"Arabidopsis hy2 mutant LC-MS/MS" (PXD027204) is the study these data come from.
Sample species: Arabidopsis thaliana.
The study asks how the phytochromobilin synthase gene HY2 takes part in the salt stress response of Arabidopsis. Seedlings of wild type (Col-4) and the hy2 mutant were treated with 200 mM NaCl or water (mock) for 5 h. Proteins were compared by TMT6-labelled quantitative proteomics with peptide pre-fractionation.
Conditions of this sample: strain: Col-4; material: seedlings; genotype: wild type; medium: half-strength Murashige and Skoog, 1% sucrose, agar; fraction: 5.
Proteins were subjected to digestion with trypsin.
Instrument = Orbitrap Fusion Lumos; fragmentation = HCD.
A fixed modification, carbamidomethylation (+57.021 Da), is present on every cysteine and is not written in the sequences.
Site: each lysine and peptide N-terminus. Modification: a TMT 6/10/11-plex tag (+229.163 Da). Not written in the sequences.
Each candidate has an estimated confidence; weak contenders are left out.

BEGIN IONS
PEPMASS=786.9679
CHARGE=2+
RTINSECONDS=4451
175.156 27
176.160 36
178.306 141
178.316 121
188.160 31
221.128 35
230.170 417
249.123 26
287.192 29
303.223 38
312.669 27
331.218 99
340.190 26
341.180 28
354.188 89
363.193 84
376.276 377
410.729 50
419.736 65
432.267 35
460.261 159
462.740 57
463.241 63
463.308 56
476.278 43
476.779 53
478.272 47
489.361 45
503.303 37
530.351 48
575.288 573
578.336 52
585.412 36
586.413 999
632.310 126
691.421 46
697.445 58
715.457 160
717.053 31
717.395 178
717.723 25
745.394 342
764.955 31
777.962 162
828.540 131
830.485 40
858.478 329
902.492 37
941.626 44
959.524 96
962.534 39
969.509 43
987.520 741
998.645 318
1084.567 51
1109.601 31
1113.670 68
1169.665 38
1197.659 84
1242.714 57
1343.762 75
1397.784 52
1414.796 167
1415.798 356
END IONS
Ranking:
1. TEDGLLEPLK: 0.99
PTMs: only the fixed ones
Chemical formula: C65[13C]8H123N13[15N]2O22
Monoisotopic mass: 1571.9176 Da
Precursor error: +2.3 ppm
Explained intensity: 73%
Bonds covered: 9 of 9
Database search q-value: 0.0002
Neutral mass: 1571.921 Da
Peaks accounted for: y1 = 376.276, y2 = 489.361, y3 = 586.413, y4 = 715.457, y5 = 828.540, y6 = 941.626, y7 = 998.645, y8 = 1113.670, y9 = 1242.714, b1 = 331.218, b2 = 460.261, b3 = 575.288, b4 = 632.310, b5 = 745.394, b6 = 858.478, b7 = 987.520, b8 = 1084.567, b9 = 1197.659, y4-H2O = 697.445, b7-H2O = 969.509, a1 = 303.223, a2 = 432.267, a5 = 717.395, a6 = 830.485, a7 = 959.524, a9 = 1169.665, parent-H2O^2+ = 777.962, internal-LEP = 340.190, cleaved tag = 230.170